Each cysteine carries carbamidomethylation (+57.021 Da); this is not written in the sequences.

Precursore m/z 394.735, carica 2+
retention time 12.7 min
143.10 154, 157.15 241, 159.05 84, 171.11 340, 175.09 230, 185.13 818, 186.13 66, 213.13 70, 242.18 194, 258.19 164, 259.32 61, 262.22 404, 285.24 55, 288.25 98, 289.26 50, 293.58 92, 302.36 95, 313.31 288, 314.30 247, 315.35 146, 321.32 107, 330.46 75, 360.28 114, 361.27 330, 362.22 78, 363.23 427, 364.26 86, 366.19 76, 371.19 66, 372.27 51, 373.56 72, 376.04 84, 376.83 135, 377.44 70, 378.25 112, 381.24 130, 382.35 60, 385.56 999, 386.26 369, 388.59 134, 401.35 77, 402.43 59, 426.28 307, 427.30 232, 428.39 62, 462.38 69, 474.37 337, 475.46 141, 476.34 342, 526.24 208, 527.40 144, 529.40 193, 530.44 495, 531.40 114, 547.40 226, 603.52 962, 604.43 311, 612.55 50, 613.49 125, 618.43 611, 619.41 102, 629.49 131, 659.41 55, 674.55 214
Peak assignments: 175.09 y1 +R; 262.22 y2 +S; 363.23 y3 +T; 476.34 y4 +L; 547.40 y5 +A; 618.43 y6 +A; 171.11 b2 +GI; 242.18 b3 +A; 313.31 b4 +A; 426.28 b5 +L; 157.15 y1-H2O; 143.10 a2; 285.24 a4; 385.56 p-H2O++; 364.26 y3 iso1; 619.41 y6 iso1
Best candidate: GIAALTSR
Confidence: near certain, 99%
Matched intensity: 38%
Bond coverage: 6 of 7
From protein: Uncharacterized protein (Tb09.160.3220, Q38F80)
Organism: Trypanosoma brucei
Observed mass: 787.455 Da
Residues whose order the peaks leave open: G1-I2

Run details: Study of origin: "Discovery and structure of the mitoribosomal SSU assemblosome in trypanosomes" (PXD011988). The sample analysed here came from Trypanosoma brucei brucei TREU927. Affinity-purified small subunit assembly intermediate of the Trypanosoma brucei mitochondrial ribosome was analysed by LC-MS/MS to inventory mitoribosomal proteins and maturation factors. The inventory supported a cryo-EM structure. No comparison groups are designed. Conditions of this sample: strain: TREU927; material: affinity-purified mitoribosomal small subunit assembly intermediate. Enzyme used for proteolysis: trypsin. Analysis was carried out on LTQ Orbitrap Elite. Fragment masses are of low resolution, good to about 0.5 m/z.